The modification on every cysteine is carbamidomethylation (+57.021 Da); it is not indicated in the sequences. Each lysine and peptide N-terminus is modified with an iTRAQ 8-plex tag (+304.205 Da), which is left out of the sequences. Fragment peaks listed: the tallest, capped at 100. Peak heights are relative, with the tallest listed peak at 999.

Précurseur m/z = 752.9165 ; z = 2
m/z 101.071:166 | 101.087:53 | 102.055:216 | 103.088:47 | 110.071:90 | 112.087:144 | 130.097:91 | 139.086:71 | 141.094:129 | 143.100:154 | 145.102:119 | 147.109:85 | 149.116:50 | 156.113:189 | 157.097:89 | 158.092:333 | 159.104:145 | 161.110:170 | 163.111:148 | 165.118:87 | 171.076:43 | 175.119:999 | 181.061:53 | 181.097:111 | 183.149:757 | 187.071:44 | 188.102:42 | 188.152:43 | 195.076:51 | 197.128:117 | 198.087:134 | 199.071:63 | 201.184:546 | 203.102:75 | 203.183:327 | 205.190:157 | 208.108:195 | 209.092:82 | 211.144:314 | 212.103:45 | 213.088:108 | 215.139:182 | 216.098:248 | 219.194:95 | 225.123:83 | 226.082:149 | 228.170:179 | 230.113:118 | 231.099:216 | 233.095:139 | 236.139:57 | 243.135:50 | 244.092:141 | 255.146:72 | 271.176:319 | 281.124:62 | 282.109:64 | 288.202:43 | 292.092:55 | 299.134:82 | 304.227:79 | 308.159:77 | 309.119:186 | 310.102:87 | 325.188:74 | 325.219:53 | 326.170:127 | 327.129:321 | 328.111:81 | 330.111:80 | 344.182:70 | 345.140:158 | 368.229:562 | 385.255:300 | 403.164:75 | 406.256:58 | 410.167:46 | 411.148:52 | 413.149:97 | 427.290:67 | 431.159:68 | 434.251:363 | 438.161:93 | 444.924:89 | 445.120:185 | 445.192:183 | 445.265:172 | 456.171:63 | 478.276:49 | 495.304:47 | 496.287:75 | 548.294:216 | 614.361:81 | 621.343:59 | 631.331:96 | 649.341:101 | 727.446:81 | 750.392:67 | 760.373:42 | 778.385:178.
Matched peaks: Q immonium 101.071; E immonium 102.055; R-NH3 immonium 112.087; y1-NH3 158.092; y1 175.119; y2-NH3 271.176; y2 288.202; internal-TEL-H2O 326.170; internal-NTE-H2O 327.129; internal-TEL 344.182; internal-NTE 345.140; y3-NH3 368.229; y3 385.255; a1 406.256; b1 434.251; y4-H2O 495.304; y4-NH3 496.287; b2 548.294; y5 614.361; a3 621.343; b3-H2O 631.331; b3 649.341; y6 727.446; a4 750.392; b4-H2O 760.373; b4 778.385
Candidate sequences: {"ENTELTQPLR": "confident"}
Modified residues: only the fixed ones
Molecular formula: C57[13C]7H109N18[15N]O22
Calculated monoisotopic mass: 1503.8200 Da
Precursor error: -1.0 ppm
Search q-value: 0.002
Observed mass: 1503.818 Da

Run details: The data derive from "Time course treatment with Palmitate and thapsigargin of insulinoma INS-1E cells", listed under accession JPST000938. Biological source: Rattus rattus. Sample details: material: INS-1E insulinoma cells; strain: INS-1E. Digested with trypsin. Fragmentation was carried out by HCD, with LTQ Orbitrap Velos as the instrument.